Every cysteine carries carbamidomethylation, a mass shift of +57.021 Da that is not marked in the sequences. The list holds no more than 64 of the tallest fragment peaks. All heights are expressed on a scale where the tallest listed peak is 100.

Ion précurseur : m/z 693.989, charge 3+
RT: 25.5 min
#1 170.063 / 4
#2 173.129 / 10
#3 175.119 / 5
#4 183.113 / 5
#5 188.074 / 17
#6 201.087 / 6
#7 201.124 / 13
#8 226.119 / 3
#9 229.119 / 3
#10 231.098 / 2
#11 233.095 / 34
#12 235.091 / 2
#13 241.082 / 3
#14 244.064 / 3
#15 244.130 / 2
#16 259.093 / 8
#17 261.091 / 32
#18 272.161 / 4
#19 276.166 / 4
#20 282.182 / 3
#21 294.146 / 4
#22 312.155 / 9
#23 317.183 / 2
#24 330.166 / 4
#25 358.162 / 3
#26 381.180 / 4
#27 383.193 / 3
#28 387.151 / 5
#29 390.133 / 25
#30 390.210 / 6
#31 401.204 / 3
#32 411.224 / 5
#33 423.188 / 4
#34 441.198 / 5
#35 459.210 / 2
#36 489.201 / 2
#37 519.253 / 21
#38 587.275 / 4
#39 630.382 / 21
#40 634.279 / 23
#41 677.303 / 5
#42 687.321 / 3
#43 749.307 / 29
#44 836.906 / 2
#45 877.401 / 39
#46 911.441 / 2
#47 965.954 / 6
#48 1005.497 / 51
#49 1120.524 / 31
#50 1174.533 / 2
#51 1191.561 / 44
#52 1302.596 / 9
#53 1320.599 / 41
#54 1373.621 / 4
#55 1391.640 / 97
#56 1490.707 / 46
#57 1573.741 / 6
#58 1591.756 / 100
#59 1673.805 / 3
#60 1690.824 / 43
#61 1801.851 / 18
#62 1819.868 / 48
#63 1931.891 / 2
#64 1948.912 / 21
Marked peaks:
y1: 175.119
y2: 276.166
y3: 390.210
y4: 519.253
y5: 634.279
y6: 749.307
y7: 877.401
y8: 1005.497
y9: 1120.524
y10: 1191.561
y11: 1320.599
y12: 1391.640
y13: 1490.707
y14: 1591.756
y15: 1690.824
y16: 1819.868
y17: 1948.912
b2: 261.091
b3: 390.133
b4: 489.201
y10-NH3: 1174.533
y10-H2O++: 587.275
y11-H2O: 1302.596
y12-H2O: 1373.621
y12-H2O++: 687.321
y14-H2O: 1573.741
y15-NH3: 1673.805
y15-H2O++: 836.906
y16-H2O: 1801.851
y17-NH3: 1931.891
y17-H2O++: 965.954
a2: 233.095
internal-VT-CO: 173.129
internal-VT-H2O: 183.113
internal-AE: 201.087
internal-VT: 201.124
internal-EV: 229.119
internal-EE-CO: 231.098
internal-EE-H2O: 241.082
internal-DK: 244.130
internal-EE: 259.093
internal-TVA: 272.161
internal-EVT-H2O: 312.155
internal-EVT: 330.166
internal-EEV: 358.162
internal-AEAD: 387.151
internal-TVAE: 401.204
internal-EEVT: 459.210
Possible sequences:
* MEEVTVAEADKKDDENTR (prob. 99%)
Matched intensity: 91%; Cleavages seen: 17 of 17; Observed mass: 2078.945 Da; Stretches of unproven order: none

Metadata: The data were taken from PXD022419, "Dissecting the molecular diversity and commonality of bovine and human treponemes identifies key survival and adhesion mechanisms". Sample conditions: organism: Treponema phagedenis; material: cell pellet. For digestion, trypsin was used. MS/MS acquired on Q Exactive.